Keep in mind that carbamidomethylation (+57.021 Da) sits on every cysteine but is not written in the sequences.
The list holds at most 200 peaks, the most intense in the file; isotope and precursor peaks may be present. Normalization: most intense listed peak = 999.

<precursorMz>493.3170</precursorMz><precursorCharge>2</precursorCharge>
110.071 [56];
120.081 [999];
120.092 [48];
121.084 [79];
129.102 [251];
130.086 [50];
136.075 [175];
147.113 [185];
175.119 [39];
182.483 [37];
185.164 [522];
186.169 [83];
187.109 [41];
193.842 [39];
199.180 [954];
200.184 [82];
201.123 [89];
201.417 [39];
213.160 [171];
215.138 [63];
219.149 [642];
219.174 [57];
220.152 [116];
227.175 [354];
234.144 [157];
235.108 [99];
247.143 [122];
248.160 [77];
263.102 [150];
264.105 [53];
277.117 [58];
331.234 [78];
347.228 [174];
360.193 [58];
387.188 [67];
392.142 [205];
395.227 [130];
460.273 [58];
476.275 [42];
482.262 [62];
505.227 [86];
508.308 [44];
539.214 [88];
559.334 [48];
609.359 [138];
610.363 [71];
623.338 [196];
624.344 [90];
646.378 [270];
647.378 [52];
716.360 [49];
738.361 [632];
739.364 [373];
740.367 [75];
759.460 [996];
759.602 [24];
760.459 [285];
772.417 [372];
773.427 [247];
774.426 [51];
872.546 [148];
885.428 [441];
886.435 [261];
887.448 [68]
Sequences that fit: {"IILSVEALK": "99%"}
Molecular formula: C46H84N10O13 | Theoretical neutral mass: 984.6219 Da | Precursor error: -2.5 ppm | Explained intensity: 32% | Bond coverage: 6 of 8 | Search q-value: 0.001 | Stretches of unproven order: S4-V5, A7-L8
Fragment annotation: y1 = 147.113; y3 = 331.234; y4 = 460.273; y6 = 646.378; y7 = 759.460; y8 = 872.546; b2 = 227.175; y1-H2O = 129.102; y1-NH3 = 130.086; a2 = 199.180; int. SVEA = 387.188; a2 13C = 200.184; y6 13C = 647.378; y7 13C = 760.459

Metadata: Source organism: Cricetulus griseus. Experimental condition: strain: CHO-K1 (monoclonal antibody producing); material: cells; medium: SFM-II; treatment: temperature shift to 31 °C. The proteins had been digested by trypsin. Tandem mass spectra were obtained on Orbitrap Eclipse by means of HCD fragmentation.